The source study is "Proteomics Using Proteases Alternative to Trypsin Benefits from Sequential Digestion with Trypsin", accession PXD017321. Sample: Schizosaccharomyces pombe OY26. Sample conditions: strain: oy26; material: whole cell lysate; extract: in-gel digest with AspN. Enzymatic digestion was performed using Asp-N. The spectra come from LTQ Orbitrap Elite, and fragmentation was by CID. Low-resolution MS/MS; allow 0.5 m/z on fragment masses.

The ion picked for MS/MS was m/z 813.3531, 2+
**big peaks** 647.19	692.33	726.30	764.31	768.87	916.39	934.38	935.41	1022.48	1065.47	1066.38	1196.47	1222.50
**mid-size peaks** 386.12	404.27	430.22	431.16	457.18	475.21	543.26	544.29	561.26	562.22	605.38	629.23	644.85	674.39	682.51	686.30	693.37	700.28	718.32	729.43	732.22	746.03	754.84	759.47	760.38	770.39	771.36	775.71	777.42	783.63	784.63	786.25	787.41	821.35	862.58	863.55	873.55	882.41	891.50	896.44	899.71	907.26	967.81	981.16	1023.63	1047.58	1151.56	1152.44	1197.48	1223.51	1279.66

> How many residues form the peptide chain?
Residues: 16.

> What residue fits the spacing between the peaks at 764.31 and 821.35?
With a residue mass of 57.02, glycine (G) matches the gap of 57.04.

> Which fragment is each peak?
  404.27 y5
  475.21 y6
  764.31 y8
  821.35 y9
  934.38 y10
  1065.47 y11
  1196.47 y12
  430.22 b4
  561.26 b5
  692.33 b6
  1022.48 b9
  1151.56 b10
  1222.50 b11
  1279.66 b12
  726.30 b14^2
  457.18 y6-H2O
  543.26 b5-H2O
  544.29 b5-NH3
  674.39 b6-H2O
  787.41 b7-H2O
  777.42 a7
  562.22 b5 iso1
  693.37 b6 iso1
  935.41 y10 iso1
  1023.63 b9 iso1
  1066.38 y11 iso1
  1152.44 b10 iso1
  1197.48 y12 iso1
  1223.51 b11 iso1

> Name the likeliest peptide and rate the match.
DKSVMMLGC(cam)EAGGDGV 0.99

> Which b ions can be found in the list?
b4, b5, b6, b9, b10, b11, b12 and b14.

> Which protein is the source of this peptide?
Tryptophan synthase (trp2, O13831), residues 541 to 556.

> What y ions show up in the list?
y5, y6, y8, y9, y10, y11 and y12.

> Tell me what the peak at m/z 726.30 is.
Ion: b14^2. m/z: 726.30. Corresponds to the first 14 residues (DKSVMMLGCEAGGD), charge 2+.